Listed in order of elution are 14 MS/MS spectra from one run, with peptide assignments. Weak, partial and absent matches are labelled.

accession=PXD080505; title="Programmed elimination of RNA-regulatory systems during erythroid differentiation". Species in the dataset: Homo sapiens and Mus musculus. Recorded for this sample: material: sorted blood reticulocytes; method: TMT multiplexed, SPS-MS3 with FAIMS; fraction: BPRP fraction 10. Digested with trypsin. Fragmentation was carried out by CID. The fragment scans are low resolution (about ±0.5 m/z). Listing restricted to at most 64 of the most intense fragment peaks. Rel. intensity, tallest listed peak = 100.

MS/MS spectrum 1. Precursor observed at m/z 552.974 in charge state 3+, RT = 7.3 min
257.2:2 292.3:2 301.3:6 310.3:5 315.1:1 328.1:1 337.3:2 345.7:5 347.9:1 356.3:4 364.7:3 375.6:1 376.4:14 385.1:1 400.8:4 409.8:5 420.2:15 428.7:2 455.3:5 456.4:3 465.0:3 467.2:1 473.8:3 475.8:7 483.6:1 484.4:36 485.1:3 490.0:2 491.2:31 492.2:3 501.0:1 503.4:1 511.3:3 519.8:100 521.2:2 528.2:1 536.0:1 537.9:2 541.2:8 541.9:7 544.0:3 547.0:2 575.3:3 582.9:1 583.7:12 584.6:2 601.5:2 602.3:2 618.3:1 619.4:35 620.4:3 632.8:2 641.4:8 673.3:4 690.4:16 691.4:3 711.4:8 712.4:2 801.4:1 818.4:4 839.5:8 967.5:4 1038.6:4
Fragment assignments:
376.4,y1
491.2,y2
619.4,y3
310.3,y3(2+)
690.4,y4
345.7,y4(2+)
818.4,y5
409.8,y5(2+)
473.8,y6(2+)
537.9,y7(2+)
455.3,b2
711.4,b4
839.5,b5
420.2,b5(2+)
967.5,b6
484.4,b6(2+)
1038.6,b7
519.8,b7(2+)
583.7,b8(2+)
641.4,b9(2+)
492.2,y2 isotope
620.4,y3 isotope
691.4,y4 isotope
712.4,b4 isotope
Shortlist:
#1 (tmt)-PQQQQQAQDK(tmt), probability 99%
Cleavages seen: 8 of 9; Residues whose order the peaks leave open: P1-Q2

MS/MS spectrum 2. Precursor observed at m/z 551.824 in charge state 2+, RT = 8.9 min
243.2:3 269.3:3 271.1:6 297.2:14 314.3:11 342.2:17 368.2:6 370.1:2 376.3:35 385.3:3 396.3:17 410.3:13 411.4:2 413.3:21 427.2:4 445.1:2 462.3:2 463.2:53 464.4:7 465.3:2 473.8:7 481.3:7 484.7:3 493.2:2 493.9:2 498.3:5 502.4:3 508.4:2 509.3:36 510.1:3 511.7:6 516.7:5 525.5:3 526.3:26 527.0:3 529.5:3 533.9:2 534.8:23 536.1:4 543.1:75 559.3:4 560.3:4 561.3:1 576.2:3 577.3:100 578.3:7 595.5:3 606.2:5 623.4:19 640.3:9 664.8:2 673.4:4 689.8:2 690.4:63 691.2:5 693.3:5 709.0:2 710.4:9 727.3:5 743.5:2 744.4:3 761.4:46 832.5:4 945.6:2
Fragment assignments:
376.3,y1
463.2,y2
577.3,y3
690.4,y4
761.4,y5
832.5,y6
473.8,y7(2+)
271.1,b3
342.2,b4
413.3,b5
526.3,b6
640.3,b7
727.3,b8
559.3,y3-18
560.3,y3-17
673.4,y4-17
743.5,y5-18
396.3,b5-17
508.4,b6-18
509.3,b6-17
623.4,b7-17
710.4,b8-17
243.2,a3
314.3,a4
498.3,a6
543.1,p-18(2+)
464.4,y2 isotope
510.1,b6-17 isotope
561.3,y3-17 isotope
578.3,y3 isotope
691.2,y4 isotope
Shortlist:
#1 VGNAALNSK(tmt), probability 99%
Cleavages seen: 7 of 8; Residues whose order the peaks leave open: V1-G2

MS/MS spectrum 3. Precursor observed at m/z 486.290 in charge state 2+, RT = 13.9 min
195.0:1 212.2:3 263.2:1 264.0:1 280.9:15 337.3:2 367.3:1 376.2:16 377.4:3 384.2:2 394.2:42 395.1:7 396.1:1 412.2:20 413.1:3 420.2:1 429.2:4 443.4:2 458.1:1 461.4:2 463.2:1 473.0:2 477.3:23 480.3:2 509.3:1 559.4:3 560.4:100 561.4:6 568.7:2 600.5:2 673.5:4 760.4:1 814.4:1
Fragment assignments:
376.2,y1
560.4,y3
673.5,y4
429.2,y6(2+)
212.2,b2
412.2,b4
280.9,b3-18
394.2,b4-18
477.3,p-18(2+)
377.4,y1 isotope
413.1,b4 isotope
561.4,y3 isotope
Shortlist:
#1 NPSLPSK(tmt), probability 99%
Cleavages seen: 5 of 6; Residues whose order the peaks leave open: P5-S6

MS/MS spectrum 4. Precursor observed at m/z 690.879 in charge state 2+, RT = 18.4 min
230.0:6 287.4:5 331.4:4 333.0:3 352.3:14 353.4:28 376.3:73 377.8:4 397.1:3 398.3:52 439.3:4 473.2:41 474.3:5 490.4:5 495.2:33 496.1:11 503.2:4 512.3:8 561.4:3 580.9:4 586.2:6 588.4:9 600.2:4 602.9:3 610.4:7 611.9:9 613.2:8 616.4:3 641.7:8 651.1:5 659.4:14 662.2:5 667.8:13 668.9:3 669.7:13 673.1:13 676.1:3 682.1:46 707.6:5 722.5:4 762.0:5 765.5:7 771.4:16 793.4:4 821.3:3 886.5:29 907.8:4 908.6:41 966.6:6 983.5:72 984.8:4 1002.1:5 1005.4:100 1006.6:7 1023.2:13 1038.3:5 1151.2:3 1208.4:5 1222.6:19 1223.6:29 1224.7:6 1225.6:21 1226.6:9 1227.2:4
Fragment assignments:
376.3,y1
588.4,y3
659.4,y4
886.5,y6
512.3,y7(2+)
495.2,b3
722.5,b5
793.4,b6
1005.4,b8
682.1,p-18(2+)
496.1,b3 isotope
1006.6,b8 isotope
Shortlist:
#1 (tmt)-GADINAPDK(tmt) + a sodium ion in place of a proton (+21.982 Da) (site open), probability 90%

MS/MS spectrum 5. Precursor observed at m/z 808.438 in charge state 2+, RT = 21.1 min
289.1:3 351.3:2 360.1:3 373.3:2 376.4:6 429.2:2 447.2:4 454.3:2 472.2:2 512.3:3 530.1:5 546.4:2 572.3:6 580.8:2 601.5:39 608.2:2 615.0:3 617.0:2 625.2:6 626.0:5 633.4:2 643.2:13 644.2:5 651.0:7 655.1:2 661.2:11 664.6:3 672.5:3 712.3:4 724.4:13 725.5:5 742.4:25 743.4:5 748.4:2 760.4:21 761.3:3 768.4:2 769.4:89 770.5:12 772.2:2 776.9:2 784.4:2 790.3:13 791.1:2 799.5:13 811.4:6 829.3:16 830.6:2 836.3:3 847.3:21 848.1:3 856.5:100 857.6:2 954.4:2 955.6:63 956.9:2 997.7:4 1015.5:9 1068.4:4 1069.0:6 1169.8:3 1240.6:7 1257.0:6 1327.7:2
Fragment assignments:
376.4,y1
601.5,y4
672.5,y5
769.4,y6
856.5,y7
955.6,y8
1257.0,y11
1327.7,y12
664.6,y12(2+)
289.1,b2
360.1,b3
661.2,b6
760.4,b7
847.3,b8
1015.5,b10
1240.6,b13
530.1,b5-18
643.2,b6-18
742.4,b7-18
829.3,b8-18
633.4,a6
799.5,p-18(2+)
761.3,b7 isotope
770.5,y6 isotope
857.6,y7 isotope
Shortlist:
#1 C(cam)QASTIVSPAPGAK(tmt), probability 99%
Cleavages seen: 8 of 13; Residues whose order the peaks leave open: C1-Q2, S4-I6, P11-A13

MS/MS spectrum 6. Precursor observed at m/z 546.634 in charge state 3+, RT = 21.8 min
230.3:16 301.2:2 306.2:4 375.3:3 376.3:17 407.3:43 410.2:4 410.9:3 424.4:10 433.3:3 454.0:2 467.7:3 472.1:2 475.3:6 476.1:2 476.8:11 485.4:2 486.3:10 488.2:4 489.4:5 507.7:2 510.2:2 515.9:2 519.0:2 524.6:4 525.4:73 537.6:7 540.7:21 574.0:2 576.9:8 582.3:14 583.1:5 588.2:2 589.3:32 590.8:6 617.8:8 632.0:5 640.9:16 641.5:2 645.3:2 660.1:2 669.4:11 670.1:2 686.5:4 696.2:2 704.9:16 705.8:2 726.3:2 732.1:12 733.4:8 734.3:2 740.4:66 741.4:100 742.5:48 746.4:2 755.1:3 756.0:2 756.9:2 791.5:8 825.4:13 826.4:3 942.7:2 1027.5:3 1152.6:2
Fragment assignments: none
Shortlist: unassigned

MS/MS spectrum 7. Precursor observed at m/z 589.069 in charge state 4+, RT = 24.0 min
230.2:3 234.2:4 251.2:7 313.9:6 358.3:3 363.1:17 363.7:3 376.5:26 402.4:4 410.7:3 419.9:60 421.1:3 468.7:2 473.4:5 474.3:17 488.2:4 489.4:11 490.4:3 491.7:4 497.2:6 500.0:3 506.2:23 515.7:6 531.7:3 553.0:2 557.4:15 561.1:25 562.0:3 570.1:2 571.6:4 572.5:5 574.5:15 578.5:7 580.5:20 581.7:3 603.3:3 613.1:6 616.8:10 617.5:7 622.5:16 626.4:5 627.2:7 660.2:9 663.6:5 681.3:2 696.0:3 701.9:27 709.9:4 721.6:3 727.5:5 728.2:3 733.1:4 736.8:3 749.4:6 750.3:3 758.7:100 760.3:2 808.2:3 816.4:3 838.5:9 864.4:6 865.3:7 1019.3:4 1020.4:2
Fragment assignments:
376.5,y1
489.4,y2
626.4,y3
616.8,y9(2+)
758.7,y12(2+)
506.2,y12(3+)
701.9,y15(3+)
251.2,b2
838.5,b5
419.9,b5(2+)
561.1,b8(2+)
864.4,b14(2+)
622.5,b15(3+)
660.2,b16(3+)
490.4,y2 isotope
Shortlist:
#1 LHDK(tmt)DPGEAAATYEHIK(tmt), probability 99%
Cleavages seen: 6 of 16; Residues whose order the peaks leave open: L1-H2, D3-D5, P6-E8, A9-E14

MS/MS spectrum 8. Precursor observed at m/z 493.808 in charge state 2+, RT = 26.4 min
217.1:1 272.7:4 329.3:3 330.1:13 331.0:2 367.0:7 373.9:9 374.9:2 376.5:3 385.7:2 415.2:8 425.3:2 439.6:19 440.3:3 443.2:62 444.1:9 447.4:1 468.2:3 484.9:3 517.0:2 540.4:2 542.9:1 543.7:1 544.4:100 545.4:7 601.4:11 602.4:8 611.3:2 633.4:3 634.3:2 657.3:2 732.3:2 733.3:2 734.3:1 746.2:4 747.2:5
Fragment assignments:
544.4,y3
657.3,y4
329.3,y4(2+)
330.1,b3
443.2,b4
425.3,b4-18
415.2,a4
484.9,p-18(2+)
444.1,b4 isotope
545.4,y3 isotope
Shortlist:
#1 SELLPAK(tmt), probability 95%
Cleavages seen: 2 of 6; Residues whose order the peaks leave open: S1-L3, P5-K7

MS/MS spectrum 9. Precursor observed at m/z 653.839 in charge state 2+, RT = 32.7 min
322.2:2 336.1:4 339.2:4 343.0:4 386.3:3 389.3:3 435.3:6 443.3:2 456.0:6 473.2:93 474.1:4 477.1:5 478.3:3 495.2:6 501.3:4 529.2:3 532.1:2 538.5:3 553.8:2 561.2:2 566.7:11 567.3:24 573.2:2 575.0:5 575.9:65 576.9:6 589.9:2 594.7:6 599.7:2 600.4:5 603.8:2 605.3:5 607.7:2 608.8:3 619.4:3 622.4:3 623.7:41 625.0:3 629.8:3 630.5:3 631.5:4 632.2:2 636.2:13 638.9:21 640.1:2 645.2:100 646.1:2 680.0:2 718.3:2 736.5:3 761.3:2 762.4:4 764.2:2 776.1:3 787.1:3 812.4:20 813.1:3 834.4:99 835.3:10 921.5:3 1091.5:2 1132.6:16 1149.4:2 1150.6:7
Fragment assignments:
386.3,y3
473.2,y4
529.2,b2
600.4,b3
834.4,b5
921.5,b6
1132.6,b8
501.3,a2
645.2,p-18(2+)
474.1,y4 isotope
835.3,b5 isotope
Shortlist:
#1 (tmt)-LWAPDSPNR + a sodium ion in place of a proton (+21.982 Da) (site open), probability 90%

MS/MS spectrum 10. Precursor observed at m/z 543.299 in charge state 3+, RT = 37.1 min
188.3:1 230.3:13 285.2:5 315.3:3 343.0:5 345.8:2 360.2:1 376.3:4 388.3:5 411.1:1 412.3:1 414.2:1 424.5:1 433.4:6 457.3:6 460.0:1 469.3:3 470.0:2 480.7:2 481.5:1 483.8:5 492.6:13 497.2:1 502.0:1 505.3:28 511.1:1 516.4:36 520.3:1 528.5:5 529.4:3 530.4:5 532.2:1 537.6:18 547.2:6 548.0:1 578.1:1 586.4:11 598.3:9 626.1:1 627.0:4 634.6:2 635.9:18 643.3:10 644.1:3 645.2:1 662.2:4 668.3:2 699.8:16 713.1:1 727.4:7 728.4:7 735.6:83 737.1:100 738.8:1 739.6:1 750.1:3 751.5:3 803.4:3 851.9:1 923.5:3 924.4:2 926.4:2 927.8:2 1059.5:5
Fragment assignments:
376.3,y1
433.4,y2
547.2,y3
480.7,y6(2+)
586.4,y8(2+)
643.3,y9(2+)
457.3,b2
598.3,b8(2+)
627.0,b9(2+)
926.4,b6-18
315.3,a1
Shortlist:
#1 (tmt)-LNPNLYDNGK(tmt) with a sodium ion in place of a proton (+21.982 Da) (unlocalised), probability 40%

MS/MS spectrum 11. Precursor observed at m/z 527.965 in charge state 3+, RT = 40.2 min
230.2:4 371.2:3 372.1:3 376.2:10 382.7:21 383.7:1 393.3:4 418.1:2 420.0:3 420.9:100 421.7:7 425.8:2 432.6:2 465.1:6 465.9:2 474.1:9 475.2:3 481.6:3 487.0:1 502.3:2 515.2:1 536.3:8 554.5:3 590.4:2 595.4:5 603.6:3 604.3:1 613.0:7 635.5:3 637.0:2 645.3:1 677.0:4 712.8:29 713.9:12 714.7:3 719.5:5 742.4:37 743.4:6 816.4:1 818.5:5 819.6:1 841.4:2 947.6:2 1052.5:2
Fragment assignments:
376.2,y1
719.5,y4
818.5,y5
393.3,b1
382.7,b4(2+)
554.5,b7(2+)
819.6,y5 isotope
Shortlist:
#1 (tmt)-YHPDVPFVK(tmt) with a sodium ion in place of a proton (+21.982 Da); the site is not settled, probability 40%

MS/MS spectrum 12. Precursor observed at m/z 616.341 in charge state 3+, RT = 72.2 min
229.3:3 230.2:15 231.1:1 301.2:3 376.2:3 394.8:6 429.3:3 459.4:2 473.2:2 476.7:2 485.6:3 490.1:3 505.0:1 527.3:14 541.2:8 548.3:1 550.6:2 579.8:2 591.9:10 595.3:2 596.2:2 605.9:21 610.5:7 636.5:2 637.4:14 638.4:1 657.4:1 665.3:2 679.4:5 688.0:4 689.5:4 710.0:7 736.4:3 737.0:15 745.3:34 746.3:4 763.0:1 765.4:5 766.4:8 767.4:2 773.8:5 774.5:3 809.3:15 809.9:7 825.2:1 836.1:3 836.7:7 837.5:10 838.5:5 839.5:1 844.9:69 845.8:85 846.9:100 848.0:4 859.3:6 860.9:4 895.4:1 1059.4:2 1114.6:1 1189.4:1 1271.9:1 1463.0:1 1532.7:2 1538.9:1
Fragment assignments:
376.2,y1
490.1,y2
637.4,y3
766.4,y4
459.4,y5(2+)
710.0,y9(2+)
773.8,y10(2+)
301.2,b1
429.3,b2
689.5,b4
605.9,b8(2+)
679.4,b9(2+)
736.4,b10(2+)
473.2,y2-17
610.5,p-18(3+)
638.4,y3 isotope
767.4,y4 isotope
Shortlist:
#1 (tmt)-AQFLIQEEFNK(tmt), carrying a sodium ion in place of a proton (+21.982 Da) at an undetermined site, probability 40%

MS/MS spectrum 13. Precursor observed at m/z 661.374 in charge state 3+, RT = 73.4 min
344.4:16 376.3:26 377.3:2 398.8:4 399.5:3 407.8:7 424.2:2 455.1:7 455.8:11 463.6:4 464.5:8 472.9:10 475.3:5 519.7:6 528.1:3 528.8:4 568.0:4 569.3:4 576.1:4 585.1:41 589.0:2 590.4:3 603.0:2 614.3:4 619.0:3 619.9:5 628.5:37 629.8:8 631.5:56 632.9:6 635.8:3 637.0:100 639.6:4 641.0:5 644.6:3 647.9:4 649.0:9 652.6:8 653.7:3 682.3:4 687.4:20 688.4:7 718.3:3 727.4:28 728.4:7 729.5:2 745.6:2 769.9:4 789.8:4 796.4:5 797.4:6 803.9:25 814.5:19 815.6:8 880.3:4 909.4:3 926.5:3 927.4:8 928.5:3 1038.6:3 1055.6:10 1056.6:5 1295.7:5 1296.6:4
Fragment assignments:
376.3,y1
475.3,y2
590.4,y3
687.4,y4
344.4,y4(2+)
472.9,y6(2+)
1055.6,y7
585.1,y8(2+)
628.5,y9(2+)
614.3,b4
727.4,b5
814.5,b6
464.5,b7(2+)
1038.6,b8
1295.7,b10
803.9,b13(2+)
926.5,y6-18
377.3,y1 isotope
688.4,y4 isotope
728.4,b5 isotope
815.6,b6 isotope
1056.6,y7 isotope
1296.6,b10 isotope
Shortlist:
#1 (tmt)-LGDVISIQ(-nh3)PC(cam)PDVK(tmt), probability 75%

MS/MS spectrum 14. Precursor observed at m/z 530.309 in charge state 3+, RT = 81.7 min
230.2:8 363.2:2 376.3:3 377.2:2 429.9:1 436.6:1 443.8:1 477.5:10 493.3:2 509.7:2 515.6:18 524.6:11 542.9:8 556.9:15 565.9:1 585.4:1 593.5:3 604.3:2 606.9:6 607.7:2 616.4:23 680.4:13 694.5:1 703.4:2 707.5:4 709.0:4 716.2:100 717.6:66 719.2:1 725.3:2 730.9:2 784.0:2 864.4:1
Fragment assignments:
376.3,y1
477.5,y2
363.2,y4(2+)
493.3,y6(2+)
606.9,y8(2+)
604.3,b3
717.6,b4
556.9,b7(2+)
707.5,y4-18
524.6,p-18(3+)
Shortlist:
#1 (tmt)-FINLFPETK(tmt) with a sodium ion in place of a proton (+21.982 Da) (unlocalised), probability 90%